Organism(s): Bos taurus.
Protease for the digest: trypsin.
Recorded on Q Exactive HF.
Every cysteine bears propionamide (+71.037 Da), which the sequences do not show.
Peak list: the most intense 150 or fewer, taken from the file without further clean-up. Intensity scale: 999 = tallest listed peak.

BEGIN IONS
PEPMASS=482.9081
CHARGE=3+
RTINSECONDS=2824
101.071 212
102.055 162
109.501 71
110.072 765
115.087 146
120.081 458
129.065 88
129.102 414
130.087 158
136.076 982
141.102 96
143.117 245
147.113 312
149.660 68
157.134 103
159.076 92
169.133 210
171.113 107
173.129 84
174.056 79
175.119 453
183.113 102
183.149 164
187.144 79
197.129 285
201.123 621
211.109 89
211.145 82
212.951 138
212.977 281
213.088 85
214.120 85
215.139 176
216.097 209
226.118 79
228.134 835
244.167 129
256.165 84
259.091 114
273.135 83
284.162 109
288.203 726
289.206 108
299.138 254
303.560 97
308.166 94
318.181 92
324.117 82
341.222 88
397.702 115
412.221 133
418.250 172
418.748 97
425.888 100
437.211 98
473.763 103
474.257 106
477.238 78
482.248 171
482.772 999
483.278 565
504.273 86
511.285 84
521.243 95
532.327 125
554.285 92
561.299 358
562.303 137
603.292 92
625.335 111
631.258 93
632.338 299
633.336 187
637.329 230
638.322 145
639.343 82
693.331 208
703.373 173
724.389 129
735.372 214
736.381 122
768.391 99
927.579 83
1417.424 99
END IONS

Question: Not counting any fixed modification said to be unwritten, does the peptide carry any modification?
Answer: Modifications to report: none.

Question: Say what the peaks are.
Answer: [(175.119, "y1"), (288.203, "y2"), (504.273, "y4"), (561.299, "y5"), (632.338, "y6"), (703.373, "y7"), (259.091, "b2"), (631.258, "b6"), (102.055, "a1"), (289.206, "y2+i"), (562.303, "y5+i"), (633.336, "y6+i")]

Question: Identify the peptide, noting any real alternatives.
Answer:
1. EETAEALAAGTDIR (99%)